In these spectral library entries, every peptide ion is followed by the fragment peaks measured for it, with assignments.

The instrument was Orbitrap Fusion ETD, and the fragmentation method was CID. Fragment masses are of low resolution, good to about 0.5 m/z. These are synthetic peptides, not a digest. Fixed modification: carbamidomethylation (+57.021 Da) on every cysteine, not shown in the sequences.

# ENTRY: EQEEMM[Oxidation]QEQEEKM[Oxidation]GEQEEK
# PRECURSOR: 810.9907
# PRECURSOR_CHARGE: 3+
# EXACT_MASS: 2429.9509
mz  abundance [%]  ion
240.1  7  b2-H2O
259.0  5
369.1  13  b3-H2O
463.2  4
481.1  4
498.1  42
499.1  7
533.3  7  y4
562.2  8  y9^2+
626.7  12  y10^2+
627.3  8
629.2  14  b5-H2O
682.1  6
682.8  5
691.0  19  y11^2+
713.5  4
719.3  28  y6
720.2  6  y6 iso1
725.4  18  y17^3+
726.0  5
747.1  6
755.5  24  y12^2+
756.3  5
767.3  4
776.2  16  b6-H2O
777.3  6
778.5  12
779.4  9
783.8  18
789.5  5
792.8  5
793.5  26
794.4  5
799.4  66
802.0  11
802.9  4
819.5  18  y13^2+
820.4  4
866.3  5  y7
875.6  4
884.1  5
885.1  5
893.0  84  y14^2+
893.9  29
904.3  4  b7-H2O
926.5  4
941.0  6
949.7  7
958.6  100  y15^2+
959.4  32
1014.1  9  b16^2+ or y16-H2O^2+
1015.1  5
1023.1  58  y16^2+
1023.9  22
1033.4  9  b8-H2O
1034.4  5
1069.6  7
1070.5  4
1078.7  6
1079.7  6
1087.6  53  y17^2+
1088.4  21
1134.2  4
1290.5  4  b10-H2O
//
Assignment confidence: 95%
Not ruled out: EQEEM[Oxidation]MQEQEEKM[Oxidation]GEQEEK, probability 5%

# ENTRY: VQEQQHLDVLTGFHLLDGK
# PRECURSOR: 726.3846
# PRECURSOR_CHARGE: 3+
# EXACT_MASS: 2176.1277
mz  abundance [%]  ion
489.7  6
494.4  6  y9^2+
539.3  4
545.2  4
581.8  4
595.4  5
600.4  5  y11^2+
613.3  4  b5
637.4  4
644.7  5
651.0  7
673.5  5
674.2  12
678.1  4
682.4  8  y6
683.5  4  y6 iso1
687.6  10
688.8  9
693.4  8
694.1  5
697.1  4
698.1  9
698.9  6
701.9  4
704.2  4
705.3  5
707.3  6
708.3  16
709.2  7
714.5  15  y13^2+
715.2  10
716.7  9
717.5  13
783.0  10  y14^2+
817.0  8  b14^2+
829.5  5  y7
838.4  4
847.1  5  y15^2+
859.6  4
873.6  11  b15^2+
886.4  17  y8
887.5  5  y8 iso1
902.2  9  y16-H2O^2+
911.1  7  y16^2+
930.1  7  b16^2+
952.1  7
953.0  4
957.6  5
966.4  14
967.1  11
969.7  4
973.3  4
975.5  31  y17^2+
976.1  22
978.6  16  b8 or b17-H2O^2+
979.5  5
987.6  100  y9 or b17^2+
988.5  11
989.3  5
1016.2  4  b18^2+
1025.1  5
1077.5  5  b9
1100.5  6  y10
1190.5  5  b10
//
Assignment confidence: 99%

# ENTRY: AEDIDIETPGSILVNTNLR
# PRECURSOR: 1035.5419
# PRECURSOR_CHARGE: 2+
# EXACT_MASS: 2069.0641
mz  abundance [%]  ion
544.1  5  b5
617.4  22  y5
618.5  4  y5 iso1
657.2  10  b6
673.3  4
716.4  10  y6
774.3  8
786.4  8  b7
829.4  19  y7
851.2  4
869.4  13  b8-H2O
870.4  7
875.7  4
883.8  5
884.6  27
885.4  4
887.4  27  b8
888.5  7  b8 iso1
904.4  7
905.5  4
912.6  5
942.5  24  y8
953.4  4
960.5  11
971.4  11
972.3  4
973.5  5
981.3  6
982.0  4
990.5  4
991.4  7
992.7  8
994.8  4
995.6  4
998.5  5
1003.2  14
1004.4  13
1007.2  18
1007.9  6
1008.6  6
1012.8  9
1013.6  11
1017.4  29
1018.2  15
1025.8  7
1026.6  19  precursor-H2O^2+
1086.6  5  y10
1183.6  100  y11
1184.6  27  y11 iso1
1223.6  6  b12-H2O
1233.6  5
1241.6  7  b12
1284.7  35  y12
1285.7  12  y12 iso1
1354.6  6  b13
1395.7  4  y13-H2O
1413.7  26  y13
1414.7  11  y13 iso1
1435.7  5  b14-H2O
1453.7  13  b14
1454.7  5  b14 iso1
1526.8  6  y14
1641.9  6  y15
1895.7  4
//
Assignment confidence: 99%